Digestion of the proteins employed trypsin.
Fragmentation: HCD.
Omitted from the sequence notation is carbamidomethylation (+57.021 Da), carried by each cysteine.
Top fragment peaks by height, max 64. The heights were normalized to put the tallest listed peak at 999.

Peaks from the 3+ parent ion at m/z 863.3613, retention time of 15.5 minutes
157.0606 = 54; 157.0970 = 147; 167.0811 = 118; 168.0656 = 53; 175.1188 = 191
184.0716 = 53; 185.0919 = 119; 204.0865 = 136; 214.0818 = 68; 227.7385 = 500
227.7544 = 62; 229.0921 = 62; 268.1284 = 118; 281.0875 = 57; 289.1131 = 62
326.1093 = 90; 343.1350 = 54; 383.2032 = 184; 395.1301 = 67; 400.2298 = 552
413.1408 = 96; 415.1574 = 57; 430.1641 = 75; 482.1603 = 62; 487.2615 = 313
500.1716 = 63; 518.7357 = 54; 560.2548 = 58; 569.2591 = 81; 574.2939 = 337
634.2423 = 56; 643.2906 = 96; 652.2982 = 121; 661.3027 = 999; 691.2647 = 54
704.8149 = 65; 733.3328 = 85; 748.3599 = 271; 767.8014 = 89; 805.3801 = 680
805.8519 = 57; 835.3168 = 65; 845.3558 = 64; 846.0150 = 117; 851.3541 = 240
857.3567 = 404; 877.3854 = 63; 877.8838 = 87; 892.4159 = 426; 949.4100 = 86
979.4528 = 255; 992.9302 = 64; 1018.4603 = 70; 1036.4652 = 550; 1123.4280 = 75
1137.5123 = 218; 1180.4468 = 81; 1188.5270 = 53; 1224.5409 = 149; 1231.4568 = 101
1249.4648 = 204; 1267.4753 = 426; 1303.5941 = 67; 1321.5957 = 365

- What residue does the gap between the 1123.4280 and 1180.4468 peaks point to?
  Taking the difference yields 57.0188, in agreement with glycine (G), residue mass 57.0215.

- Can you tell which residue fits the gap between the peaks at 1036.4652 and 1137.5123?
  The gap equals 101.0471 and corresponds to threonine (T), which has a residue mass of 101.0477.

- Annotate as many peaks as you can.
  175.12: y1 | 400.23: y4 | 487.26: y5 | 574.29: y6 | 748.36: y8 | 805.38: y9 | 892.42: y10 | 1036.47: y12 | 518.74: y12++ | 1137.51: y13 | 569.26: y13++ | 1224.54: y14 | 1321.60: y15 | 661.30: y15++ | 704.81: y16++ | 733.33: y17++ | 877.39: y21++ | 949.41: y23++ | 992.93: y24++ | 229.09: b4 | 343.14: b5 | 430.16: b6 | 691.26: b9 | 835.32: b11 | 1123.43: b15 | 1180.45: b16 | 1267.48: b17 | 383.20: y4-NH3 | 1018.46: y12-H2O | 560.25: y13-H2O++ | 1303.59: y15-H2O | 652.30: y15-H2O++ | 326.11: b5-NH3 | 413.14: b6-NH3 | 500.17: b7-NH3 | 1249.46: b17-H2O | 857.36: p-H2O+++ | 157.10: int SP-CO | 167.08: int SP-H2O | 185.09: int SP | 289.11: int NSS | 877.88: y21++ isotope

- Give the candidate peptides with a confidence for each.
  GGGGNSSSSGSGSGSGSPSTGSSGSSSSPGAR
Confidence: 0.99

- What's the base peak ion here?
  mz=661.3027; ion=y15++; description=the last 15 residues (PSTGSSGSSSSPGAR), charge 2+

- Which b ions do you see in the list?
  b4, b5, b6, b9, b11, b15, b16 and b17.

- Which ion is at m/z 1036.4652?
  The peak at m/z 1036.4652 is assigned to y12, which represents the last 12 residues (GSSGSSSSPGAR), charge 1+.

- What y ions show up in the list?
  y1, y4, y5, y6, y8, y9, y10, y12, y13, y14, y15, y16, y17, y21, y23 and y24.